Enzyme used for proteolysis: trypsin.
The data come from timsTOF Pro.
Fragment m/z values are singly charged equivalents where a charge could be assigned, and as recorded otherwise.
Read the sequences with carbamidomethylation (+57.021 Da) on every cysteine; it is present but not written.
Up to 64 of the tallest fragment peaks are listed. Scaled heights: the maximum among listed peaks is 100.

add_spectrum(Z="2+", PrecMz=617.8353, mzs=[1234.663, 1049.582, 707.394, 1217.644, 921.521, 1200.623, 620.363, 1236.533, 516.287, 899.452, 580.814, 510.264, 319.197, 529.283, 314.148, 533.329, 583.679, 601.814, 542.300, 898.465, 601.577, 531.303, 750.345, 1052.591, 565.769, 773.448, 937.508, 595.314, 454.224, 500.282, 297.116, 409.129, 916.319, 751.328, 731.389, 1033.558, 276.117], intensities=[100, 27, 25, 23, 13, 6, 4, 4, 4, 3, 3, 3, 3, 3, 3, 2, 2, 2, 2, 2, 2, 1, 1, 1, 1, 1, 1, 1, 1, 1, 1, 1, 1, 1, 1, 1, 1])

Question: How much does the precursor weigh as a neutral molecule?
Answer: (m/z − 1.00728) × 2 = 1233.656 Da.

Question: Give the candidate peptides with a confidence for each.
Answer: GQQK[+86.0368]SSTIATK (90%)

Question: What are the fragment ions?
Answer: 1234.66 precursor | 1049.58 y9 | 707.39 y7 | 921.52 y8 | 620.36 y6 | 516.29 y9-H2O^2 | 899.45 b8-NH3 | 580.81 y10-NH3^2 | 510.26 b4-H2O | 319.20 y3 | 314.15 b3 | 533.33 y5 | 898.47 b8-H2O | 297.12 b3-NH3 | 276.12 int. SST

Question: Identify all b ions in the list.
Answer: b3.

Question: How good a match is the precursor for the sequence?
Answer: The calculated m/z is 617.8355, so the error is -0.4 ppm.